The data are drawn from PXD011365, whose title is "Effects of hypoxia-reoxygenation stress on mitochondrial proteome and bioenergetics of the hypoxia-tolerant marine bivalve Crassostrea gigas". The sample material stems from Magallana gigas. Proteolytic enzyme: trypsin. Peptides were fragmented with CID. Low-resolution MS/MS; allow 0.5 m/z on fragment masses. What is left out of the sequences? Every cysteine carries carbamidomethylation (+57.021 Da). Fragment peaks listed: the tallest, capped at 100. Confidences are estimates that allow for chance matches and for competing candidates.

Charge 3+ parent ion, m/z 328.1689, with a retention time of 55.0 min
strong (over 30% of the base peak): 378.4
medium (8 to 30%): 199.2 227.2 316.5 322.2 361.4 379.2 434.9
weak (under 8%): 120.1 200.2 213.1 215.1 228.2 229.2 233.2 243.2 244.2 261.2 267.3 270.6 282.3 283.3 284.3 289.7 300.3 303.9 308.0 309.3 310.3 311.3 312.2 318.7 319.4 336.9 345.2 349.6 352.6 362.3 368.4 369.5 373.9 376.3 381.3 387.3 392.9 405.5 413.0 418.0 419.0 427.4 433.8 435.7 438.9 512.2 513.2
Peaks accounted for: 378.4 (y6^2); 434.9 (y7^2); 243.2 (y2-H2O); 244.2 (y2-NH3); 322.2 (precursor-H2O^3)
Candidates, best first:
1) NLELDHNK	95%
Modifications: none
Chemical formula: C41H67N13O15
Monoisotopic mass: 981.4880 Da
Mass error: -3.1 ppm
Bonds covered: 2 of 7
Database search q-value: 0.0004
Observed mass: 981.485 Da